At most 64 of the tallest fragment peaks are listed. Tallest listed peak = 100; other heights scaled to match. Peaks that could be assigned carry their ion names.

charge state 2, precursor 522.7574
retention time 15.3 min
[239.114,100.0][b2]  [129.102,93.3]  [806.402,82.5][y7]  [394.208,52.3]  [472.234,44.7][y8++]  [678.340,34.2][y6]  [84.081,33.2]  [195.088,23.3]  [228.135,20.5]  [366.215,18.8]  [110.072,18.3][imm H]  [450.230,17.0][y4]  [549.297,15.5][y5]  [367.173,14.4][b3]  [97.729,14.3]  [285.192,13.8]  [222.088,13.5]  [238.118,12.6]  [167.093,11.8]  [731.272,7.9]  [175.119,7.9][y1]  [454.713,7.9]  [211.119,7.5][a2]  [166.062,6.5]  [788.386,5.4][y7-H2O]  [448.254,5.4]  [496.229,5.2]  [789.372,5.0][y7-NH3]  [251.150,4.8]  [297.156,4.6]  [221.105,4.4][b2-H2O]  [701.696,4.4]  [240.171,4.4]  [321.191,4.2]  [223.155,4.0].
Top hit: THQEVTSSR
Probability correct: 0.99
Other candidates: n/a
Protein match: WASH complex subunit 5 (WASHC5, Q12768)
Residues: 851-859

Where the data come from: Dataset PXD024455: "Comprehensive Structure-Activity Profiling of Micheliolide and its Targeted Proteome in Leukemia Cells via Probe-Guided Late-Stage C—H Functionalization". The sample comes from Homo sapiens. Experimental condition: strain: M9-ENL1; material: cell lysate; extract: neutravidin pull-down with biotinylated micheliolide probe. Cleavage enzyme: trypsin. MS instrument: Q Exactive Plus | fragmentation: HCD.